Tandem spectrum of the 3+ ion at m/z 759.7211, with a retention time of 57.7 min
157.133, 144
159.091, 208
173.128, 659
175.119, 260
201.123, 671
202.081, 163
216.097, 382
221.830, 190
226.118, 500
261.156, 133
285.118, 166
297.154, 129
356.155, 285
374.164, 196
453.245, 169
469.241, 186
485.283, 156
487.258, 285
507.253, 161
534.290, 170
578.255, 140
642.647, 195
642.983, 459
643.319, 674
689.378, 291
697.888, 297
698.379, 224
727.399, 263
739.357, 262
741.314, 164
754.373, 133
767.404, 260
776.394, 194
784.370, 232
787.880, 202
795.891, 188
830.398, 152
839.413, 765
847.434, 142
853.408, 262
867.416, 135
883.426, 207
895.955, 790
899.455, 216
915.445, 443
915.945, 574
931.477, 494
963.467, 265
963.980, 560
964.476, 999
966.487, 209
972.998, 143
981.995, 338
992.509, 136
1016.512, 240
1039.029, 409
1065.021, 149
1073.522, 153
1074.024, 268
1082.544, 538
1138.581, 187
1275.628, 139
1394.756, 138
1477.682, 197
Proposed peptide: ISNTAISISDHTALAQFCKEK
Probability: 99%
Elemental formula: C98H161N27O33S
Bond coverage: 12 of 20
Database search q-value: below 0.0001
Residues whose order the peaks leave open: S9-D10, T12-L14, A15-F17, C18-K21
Assignments:
y_16++: 895.955
y_15++: 839.413
b_2: 201.123
a_2: 173.128
y_20++: 1082.544
y_17++: 931.477
y_19++: 1039.029
internal NT: 216.097
y_18++: 981.995
b_5: 487.258
y_20-NH3++: 1074.024
y_7: 853.408
y_13++: 739.357
y_13: 1477.682
internal SNTA: 374.164
y_14++: 795.891
y_10: 1138.581
b_5-H2O: 469.241
internal SN: 202.081
y_4: 507.253
y_20-H2O++: 1073.522
y_15-H2O++: 830.398
y_18-H2O++: 972.998
y_11: 1275.628
b_19-H2O++: 992.509
b_3-H2O: 297.154

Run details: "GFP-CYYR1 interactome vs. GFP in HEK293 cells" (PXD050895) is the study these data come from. The biological material was derived from Homo sapiens. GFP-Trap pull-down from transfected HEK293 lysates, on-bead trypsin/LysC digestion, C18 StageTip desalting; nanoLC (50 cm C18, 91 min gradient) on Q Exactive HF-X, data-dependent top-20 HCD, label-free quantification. The sample was digested using trypsin. The mass spectrometer used was Q Exactive HF-X, with HCD as the fragmentation method.